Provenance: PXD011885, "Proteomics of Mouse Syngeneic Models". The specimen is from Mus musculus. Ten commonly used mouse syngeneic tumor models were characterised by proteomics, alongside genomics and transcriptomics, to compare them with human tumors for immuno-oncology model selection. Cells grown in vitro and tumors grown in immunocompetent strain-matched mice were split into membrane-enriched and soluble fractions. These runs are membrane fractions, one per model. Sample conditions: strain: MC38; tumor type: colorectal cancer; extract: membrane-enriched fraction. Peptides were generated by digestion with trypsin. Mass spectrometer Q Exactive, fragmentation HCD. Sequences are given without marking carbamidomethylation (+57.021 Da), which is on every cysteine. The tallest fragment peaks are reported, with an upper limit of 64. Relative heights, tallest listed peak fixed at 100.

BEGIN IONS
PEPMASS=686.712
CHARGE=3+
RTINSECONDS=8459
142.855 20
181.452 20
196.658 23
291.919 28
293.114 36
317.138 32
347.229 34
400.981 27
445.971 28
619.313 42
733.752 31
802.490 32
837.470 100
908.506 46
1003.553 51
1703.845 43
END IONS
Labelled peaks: {"y3+ +SLK": 347.229, "y7+": 837.470, "y8+ +A": 908.506, "b2+ +YE": 293.114, "b9+": 1003.553}
Candidates, best first: {"YESKPLLTAFADIVYSLK": "strong, 90%"}
Modifications: none
Monoisotopic mass: 2057.1085 Da
Share of listed intensity explained: 45%
Backbone bonds with an ion: 5 of 17
Protein match: Acyl-CoA (8-3)-desaturase (Fads1, Q920L1)
Position in protein: 417-434
Neutral mass: 2057.114 Da